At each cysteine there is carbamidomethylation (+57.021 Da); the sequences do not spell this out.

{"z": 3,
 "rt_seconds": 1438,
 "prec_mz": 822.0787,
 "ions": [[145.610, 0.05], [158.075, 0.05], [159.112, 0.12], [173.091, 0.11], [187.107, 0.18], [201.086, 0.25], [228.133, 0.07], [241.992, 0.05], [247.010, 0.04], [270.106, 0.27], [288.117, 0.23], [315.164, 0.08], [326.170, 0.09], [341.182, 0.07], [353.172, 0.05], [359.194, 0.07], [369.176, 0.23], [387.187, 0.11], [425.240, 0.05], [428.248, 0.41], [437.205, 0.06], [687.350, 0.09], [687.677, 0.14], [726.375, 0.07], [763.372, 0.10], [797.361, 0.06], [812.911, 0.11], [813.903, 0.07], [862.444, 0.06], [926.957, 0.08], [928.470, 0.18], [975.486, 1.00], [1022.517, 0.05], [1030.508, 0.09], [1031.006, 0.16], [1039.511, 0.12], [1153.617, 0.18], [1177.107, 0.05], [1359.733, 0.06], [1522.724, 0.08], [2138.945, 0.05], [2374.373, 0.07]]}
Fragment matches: 428.248 -> y4, 928.470 -> y9, 1153.617 -> y11, 763.372 -> y14^2, 812.911 -> y15^2, 862.444 -> y16^2, 926.957 -> y17^2, 975.486 -> y18^2, 1039.511 -> y19^2, 201.086 -> b2, 288.117 -> b3, 387.187 -> b4, 726.375 -> y7-H2O, 1030.508 -> y19-H2O^2, 1031.006 -> y19-NH3^2, 270.106 -> b3-H2O, 369.176 -> b4-H2O, 173.091 -> a2, 159.112 -> int(SV-CO), 187.107 -> int(SV), 228.133 -> int(VQ), 315.164 -> int(SVQ), 326.170 -> int(PEV), 425.240 -> int(PEVV)
Ranking:
* AESVQPEVVNEEPKPSTSQPPSK (prob. 99%)
Formula: C105H170N28O40
Theoretical neutral mass: 2463.2129 Da
Matched intensity: 79%
Cleavages seen: 11 of 22
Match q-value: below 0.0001
Organism: Caenorhabditis elegans
Observed mass: 2463.214 Da
Residues the ladder does not order: A1-E2, N10-E12, P13-K14, P15-Q19, P20-K23

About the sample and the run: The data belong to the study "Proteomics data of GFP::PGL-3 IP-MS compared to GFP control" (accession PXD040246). organism=Caenorhabditis elegans. Conditions of this sample: material: embryos; treatment: heat stress (26 °C); extract: GFP-Trap immunoprecipitation. Proteolytic enzyme: trypsin. Acquisition details: instrument Orbitrap Exploris 480, fragmentation HCD.